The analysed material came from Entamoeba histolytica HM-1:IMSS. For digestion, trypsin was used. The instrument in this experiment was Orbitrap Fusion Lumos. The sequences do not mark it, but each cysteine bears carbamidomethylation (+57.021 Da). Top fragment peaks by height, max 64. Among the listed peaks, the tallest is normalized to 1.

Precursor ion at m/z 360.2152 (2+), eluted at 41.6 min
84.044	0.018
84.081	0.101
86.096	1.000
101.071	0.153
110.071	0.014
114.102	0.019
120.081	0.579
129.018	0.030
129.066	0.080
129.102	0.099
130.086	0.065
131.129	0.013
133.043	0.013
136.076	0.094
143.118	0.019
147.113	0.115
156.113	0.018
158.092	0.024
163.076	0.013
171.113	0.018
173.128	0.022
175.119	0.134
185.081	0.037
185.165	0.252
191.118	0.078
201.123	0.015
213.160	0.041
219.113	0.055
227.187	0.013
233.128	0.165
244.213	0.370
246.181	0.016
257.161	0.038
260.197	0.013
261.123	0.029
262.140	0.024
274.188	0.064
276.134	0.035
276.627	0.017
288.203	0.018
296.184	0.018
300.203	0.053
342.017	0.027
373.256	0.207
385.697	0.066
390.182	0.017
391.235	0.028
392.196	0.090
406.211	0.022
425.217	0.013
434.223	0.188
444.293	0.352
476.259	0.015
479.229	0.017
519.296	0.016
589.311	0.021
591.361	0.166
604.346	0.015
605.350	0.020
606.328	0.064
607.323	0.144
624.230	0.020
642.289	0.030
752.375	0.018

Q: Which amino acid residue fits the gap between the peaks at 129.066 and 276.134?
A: A gap of 147.068 fits phenylalanine (F), residue mass 147.068.

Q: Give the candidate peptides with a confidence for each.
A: GAFAVVR (very high)

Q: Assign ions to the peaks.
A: 101.07 a2+; 120.08 imm(F); 129.07 b2+; 158.09 y1-NH3+; 175.12 y1+; 257.16 y2-NH3+; 274.19 y2+; 276.13 b3+; 296.18 y5++; 373.26 y3+; 444.29 y4+; 591.36 y5+

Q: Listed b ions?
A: b2 and b3.

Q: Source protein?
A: Protein kinase domain containing protein (EHI_186820, C4LVP9), residues 104 to 110.

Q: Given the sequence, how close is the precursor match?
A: Using the theoretical m/z of 360.2136, one obtains an error of +4.5 ppm.